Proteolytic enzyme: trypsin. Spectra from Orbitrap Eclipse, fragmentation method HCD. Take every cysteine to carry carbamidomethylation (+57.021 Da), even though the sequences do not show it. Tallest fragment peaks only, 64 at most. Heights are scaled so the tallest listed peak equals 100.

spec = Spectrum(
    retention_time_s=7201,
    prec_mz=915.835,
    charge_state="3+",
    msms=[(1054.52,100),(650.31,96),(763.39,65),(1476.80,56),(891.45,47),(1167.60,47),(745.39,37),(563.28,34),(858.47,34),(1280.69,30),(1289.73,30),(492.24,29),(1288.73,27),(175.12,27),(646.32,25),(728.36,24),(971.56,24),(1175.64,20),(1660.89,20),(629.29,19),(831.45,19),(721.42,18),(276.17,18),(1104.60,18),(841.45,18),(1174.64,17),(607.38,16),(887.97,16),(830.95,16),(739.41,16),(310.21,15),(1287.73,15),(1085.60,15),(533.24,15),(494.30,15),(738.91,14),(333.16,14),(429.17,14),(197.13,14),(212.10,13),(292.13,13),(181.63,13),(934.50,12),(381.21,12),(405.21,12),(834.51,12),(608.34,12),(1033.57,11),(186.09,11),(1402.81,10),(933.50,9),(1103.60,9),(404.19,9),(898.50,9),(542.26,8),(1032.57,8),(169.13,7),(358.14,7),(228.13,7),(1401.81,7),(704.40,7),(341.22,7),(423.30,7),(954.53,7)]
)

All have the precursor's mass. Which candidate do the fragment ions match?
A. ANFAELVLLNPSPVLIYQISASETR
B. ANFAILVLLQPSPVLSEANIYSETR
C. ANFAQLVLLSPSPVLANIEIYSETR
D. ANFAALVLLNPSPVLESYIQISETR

It's A: ANFAELVLLNPSPVLIYQISASETR.

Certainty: 0.99
Peaks accounted for: y1 = 175.12, y2 = 276.17, y3 = 405.21, y4 = 492.24, y5 = 563.28, y6 = 650.31, y7 = 763.39, y8 = 891.45, y9 = 1054.52, y10 = 1167.60, y11 = 1280.69, y13 = 1476.80, y13++ = 738.91, y15 = 1660.89, y15++ = 830.95, y16++ = 887.97, b2 = 186.09, b3 = 333.16, b4 = 404.19, b5 = 533.24, b6 = 646.32, b7 = 745.39, b8 = 858.47, b9 = 971.56, b10 = 1085.60, b6-NH3 = 629.29, b7-NH3 = 728.36, b8-NH3 = 841.45, b9-NH3 = 954.53, int. PV-CO = 169.13, int. PV = 197.13, int. NP = 212.10, int. LN = 228.13, int. YQ = 292.13, int. PVL = 310.21, int. LLN = 341.22, int. PSPV = 381.21, int. PVLI = 423.30, int. PSPVL = 494.30, int. PSPVLI = 607.38, y13++ isotope = 739.41, y15++ isotope = 831.45